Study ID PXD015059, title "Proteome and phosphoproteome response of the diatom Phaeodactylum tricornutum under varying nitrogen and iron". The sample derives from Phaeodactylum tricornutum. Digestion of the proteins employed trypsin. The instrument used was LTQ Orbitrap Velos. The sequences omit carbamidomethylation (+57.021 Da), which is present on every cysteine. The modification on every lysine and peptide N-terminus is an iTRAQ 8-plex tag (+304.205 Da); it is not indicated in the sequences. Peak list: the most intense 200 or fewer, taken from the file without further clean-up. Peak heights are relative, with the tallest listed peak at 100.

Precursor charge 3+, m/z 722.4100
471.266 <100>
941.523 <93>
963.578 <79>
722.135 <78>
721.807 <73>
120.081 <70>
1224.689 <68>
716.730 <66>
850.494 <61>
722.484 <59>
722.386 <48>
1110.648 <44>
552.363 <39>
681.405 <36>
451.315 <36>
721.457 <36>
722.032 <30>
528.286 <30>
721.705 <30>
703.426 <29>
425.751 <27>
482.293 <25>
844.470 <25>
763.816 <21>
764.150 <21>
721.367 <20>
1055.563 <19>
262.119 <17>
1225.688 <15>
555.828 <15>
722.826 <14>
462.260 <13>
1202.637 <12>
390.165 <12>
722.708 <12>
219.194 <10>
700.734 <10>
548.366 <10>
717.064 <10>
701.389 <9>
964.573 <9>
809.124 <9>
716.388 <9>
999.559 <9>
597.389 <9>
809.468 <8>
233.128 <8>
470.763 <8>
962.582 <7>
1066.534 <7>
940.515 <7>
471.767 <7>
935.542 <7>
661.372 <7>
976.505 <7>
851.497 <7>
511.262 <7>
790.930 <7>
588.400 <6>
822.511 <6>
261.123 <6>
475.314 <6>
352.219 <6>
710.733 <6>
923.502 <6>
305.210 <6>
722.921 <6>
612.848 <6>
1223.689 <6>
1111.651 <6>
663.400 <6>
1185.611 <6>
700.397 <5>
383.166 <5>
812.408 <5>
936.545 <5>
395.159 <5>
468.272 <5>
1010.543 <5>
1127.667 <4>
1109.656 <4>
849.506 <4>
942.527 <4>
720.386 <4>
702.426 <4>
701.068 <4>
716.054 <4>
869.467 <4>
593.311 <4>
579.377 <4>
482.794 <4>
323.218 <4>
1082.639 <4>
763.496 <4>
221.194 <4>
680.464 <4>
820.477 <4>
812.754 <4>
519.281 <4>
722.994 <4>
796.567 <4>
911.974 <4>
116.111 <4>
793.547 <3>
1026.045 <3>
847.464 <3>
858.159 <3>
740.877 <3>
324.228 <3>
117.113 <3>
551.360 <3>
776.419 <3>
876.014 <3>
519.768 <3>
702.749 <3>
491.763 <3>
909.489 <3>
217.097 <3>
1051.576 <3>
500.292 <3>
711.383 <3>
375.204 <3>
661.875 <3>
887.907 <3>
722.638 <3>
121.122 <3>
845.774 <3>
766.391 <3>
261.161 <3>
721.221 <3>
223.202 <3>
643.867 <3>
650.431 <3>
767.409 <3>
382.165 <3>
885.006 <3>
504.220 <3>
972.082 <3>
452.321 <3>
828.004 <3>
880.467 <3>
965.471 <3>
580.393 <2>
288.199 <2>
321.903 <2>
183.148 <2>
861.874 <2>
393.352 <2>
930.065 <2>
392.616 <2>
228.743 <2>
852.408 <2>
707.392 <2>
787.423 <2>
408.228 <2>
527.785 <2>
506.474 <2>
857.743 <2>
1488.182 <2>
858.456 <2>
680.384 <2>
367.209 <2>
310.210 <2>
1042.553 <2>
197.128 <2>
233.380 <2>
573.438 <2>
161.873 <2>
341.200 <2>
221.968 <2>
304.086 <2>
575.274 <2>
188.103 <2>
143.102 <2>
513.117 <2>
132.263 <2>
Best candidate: GILDFIFNPYETK
Probability: 99%
Calculated mass: 2164.2030 Da | Precursor mass error: +2.4 ppm | Intensity explained: 47% | Cleavages seen: 11 of 12 | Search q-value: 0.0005 | Measured neutral mass: 2164.208 Da
Annotation:
ion	m/z
y1	451.315
y2	552.363
y3	681.405
y4	844.470
y5	941.523
y5(2+)	471.266
y6	1055.563
y6(2+)	528.286
y7	1202.637
b2	475.314
b3	588.400
b4	703.426
b5	850.494
b6	963.578
b7	1110.648
b8	1224.689
y3-18	663.400
y5-18	923.502
y5-18(2+)	462.260
y6-18(2+)	519.281
y6-17(2+)	519.768
y7-17	1185.611
y7-17(2+)	593.311
precursor-17(3+)	716.730
int. PY-28	233.128
int. PY	261.123
int. FI	261.161
int. FN	262.119
int. IFN	375.204
int. PYE	390.165
int. FIF	408.228
whole tag	305.210
reporter ion	116.111
reporter ion	117.113
reporter ion	121.122
y1 M+1	452.321
y5(2+) M+1	471.767
precursor-17(3+) M+1	717.064
b5 M+1	851.497
y5 M+1	942.527
b6 M+1	964.573
b7 M+1	1111.651
b8 M+1	1225.688